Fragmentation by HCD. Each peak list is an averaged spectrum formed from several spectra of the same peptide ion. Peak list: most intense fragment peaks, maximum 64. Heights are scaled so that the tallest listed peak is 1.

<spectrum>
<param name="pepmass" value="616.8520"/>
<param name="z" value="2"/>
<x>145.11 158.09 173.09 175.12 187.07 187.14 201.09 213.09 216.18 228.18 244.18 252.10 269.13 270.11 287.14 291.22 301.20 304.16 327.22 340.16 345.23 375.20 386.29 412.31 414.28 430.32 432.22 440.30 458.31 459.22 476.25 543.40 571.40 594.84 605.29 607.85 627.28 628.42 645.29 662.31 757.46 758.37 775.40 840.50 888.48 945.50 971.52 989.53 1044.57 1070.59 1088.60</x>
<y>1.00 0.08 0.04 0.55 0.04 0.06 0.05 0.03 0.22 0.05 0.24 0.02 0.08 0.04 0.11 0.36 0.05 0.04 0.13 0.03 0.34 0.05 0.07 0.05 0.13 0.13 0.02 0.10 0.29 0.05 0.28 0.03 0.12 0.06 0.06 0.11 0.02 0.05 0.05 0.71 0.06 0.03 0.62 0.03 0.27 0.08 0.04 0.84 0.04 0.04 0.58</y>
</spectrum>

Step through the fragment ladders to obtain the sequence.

The precursor has m/z 616.8520 and charge 2+, which gives a neutral mass of 1231.689 Da.

y ladder from the C-terminus, baseline water + proton = 19.018:
y1 175.12: +156.10 = R
y2 304.16: +129.04 = E
y3 375.20: +71.04 = A
y4 476.25: +101.05 = T
y5 605.29: +129.04 = E
y6 662.31: +57.02 = G
y7 775.40: +113.09 = L/I
y8 888.48: +113.08 = L/I
y9 989.53: +101.05 = T
MH+ - last y ion: 243.17 = V with the terminal +144.10

b series (read from the N-terminus; start 1.007, a proton):
b1 244.18: +243.17 = V with the terminal +144.10
b2 345.23: +101.05 = T
b3 458.31: +113.08 = L/I
b4 571.40: +113.09 = L/I
b5 628.42: +57.02 = G
b6 757.46: +129.04 = E

The peptide matched here is [iTRAQ4plex]-VTILGETAER; its mass is calculated as 1231.689 Da. Caveat: nothing in these steps tells L from I.

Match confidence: 0.99
Fragment annotation: 145.11: intact tag, 158.09: y_1-NH3, 173.09: int. TA, 175.12: y_1, 187.07: int. GE, 201.09: int. AE, 216.18: a_1, 244.18: b_1, 287.14: y_2-NH3, 304.16: y_2, 327.22: b_2-H2O, 345.23: b_2, 375.20: y_3, 430.32: a_3, 440.30: b_3-H2O, 458.31: b_3, 459.22: y_4-NH3, 476.25: y_4, 543.40: a_4, 571.40: b_4, 605.29: y_5, 607.85: precursor-H2O++, 628.42: b_5, 645.29: y_6-NH3, 662.31: y_6, 757.46: b_6, 758.37: y_7-NH3, 775.40: y_7, 840.50: b_7-H2O, 888.48: y_8, 971.52: y_9-H2O, 989.53: y_9